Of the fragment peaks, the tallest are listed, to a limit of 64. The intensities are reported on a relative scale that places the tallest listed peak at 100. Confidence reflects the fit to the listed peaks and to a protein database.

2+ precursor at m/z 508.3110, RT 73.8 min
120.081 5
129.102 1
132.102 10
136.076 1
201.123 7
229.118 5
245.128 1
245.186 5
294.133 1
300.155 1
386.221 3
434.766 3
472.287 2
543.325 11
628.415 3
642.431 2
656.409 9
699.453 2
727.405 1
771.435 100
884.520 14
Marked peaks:
- y1, 132.102
- y2, 245.186
- b4, 472.287
- b5, 543.325
- b6, 656.409
- b7, 771.435
- b7²⁺, 386.221
- b8, 884.520
- a6, 628.415
- internal-ID-CO, 201.123
- internal-ID, 229.118
- internal-AID, 300.155
Matches:
1. TRLTAIDIL - 0.99
Modified residues: none | Formula: C45H82N12O14 | Source protein: U5 small nuclear ribonucleoprotein 200 kDa helicase (SNRNP200, O75643) | Protein positions: 1569-1577 | Precursor neutral mass: 1014.607 Da | Order not fixed by the main ion series: T1-T4

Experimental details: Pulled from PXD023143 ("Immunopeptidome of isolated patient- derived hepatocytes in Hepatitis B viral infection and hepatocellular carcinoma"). Taxonomy: Homo sapiens. Recorded for this sample: extract: HLA-I bound peptides (immunoprecipitation). Data were acquired on peptides that had not been treated with a protease. Acquisition: HCD on Orbitrap Fusion Lumos.